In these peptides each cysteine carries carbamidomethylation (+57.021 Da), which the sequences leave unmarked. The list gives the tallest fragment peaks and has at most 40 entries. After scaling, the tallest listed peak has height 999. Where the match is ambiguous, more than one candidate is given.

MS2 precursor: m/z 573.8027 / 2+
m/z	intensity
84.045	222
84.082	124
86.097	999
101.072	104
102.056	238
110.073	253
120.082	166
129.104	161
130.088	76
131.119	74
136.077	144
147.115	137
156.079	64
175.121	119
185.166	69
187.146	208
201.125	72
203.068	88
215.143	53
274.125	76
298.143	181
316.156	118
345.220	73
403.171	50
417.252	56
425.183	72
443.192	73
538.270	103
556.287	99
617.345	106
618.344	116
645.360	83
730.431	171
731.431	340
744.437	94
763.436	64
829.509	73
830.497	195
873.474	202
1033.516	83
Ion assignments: 175.121 [y(1) +R], 417.252 [y(3) +LE], 645.360 [y(5) +LD], 744.437 [y(6) +V], 873.474 [y(7) +E], 1033.516 [y(8) +C], 274.125 [b(2) +IC], 403.171 [b(3) +E], 84.045 [imm E-H2O], 86.097 [imm L/I], 102.056 [imm E]
ID: ICEVLDLER (almost certain)
Mods: only the fixed ones
Molecular formula: C48H83N13O17S
Calculated monoisotopic mass: 1145.5751 Da
Mass error: +13.8 ppm
Explained intensity: 38%
Cleavages seen: 6 of 8
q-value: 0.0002
Measured neutral mass: 1145.591 Da
Specificity: one end was not made by the enzyme

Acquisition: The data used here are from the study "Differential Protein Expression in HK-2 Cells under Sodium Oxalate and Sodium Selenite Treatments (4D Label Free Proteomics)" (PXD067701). Organism: Homo sapiens. Conditions of this sample: strain: HK-2; material: cells. Cleaved with trypsin. The measurements used Q Exactive as the mass spectrometer and HCD for fragmentation.